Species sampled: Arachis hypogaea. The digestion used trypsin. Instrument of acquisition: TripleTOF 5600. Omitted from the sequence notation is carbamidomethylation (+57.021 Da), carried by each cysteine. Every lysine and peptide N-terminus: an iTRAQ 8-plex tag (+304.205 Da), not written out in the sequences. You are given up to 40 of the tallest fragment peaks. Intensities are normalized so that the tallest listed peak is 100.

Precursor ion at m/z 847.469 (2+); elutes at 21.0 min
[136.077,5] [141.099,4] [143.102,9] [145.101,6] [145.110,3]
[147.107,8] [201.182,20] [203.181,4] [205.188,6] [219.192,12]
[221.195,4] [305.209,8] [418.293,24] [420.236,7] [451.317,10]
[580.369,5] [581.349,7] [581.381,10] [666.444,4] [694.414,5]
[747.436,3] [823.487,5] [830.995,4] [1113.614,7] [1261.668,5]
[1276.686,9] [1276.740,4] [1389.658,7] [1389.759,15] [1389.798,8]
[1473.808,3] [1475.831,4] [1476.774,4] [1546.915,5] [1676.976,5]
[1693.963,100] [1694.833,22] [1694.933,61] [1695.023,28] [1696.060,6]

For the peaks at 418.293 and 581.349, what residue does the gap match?
They sit 163.056 apart, and that matches tyrosine (Y) (residue mass 163.063).

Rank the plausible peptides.
LYIEQYEK, firm, 99%

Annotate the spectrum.
Imm-Y 136.077; b1 418.293; y1 451.317; y2 580.369; b2 581.349; a3 666.444; b4 823.487; y6 1113.614; y7 1276.686; precursor 1693.963

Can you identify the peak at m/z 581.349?
The annotation at m/z 581.349 is b2, which stands for the first 2 residues (LY), charge 1+.

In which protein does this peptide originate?
phosphoglucomutase (alpha-D-glucose-1,6-bisphosphate-dependent) (Ahy_A05g022320, A0A444Z2W0), residues 536 to 543.

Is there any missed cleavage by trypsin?
Count: 0.

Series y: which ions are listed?
y1, y2, y6 and y7.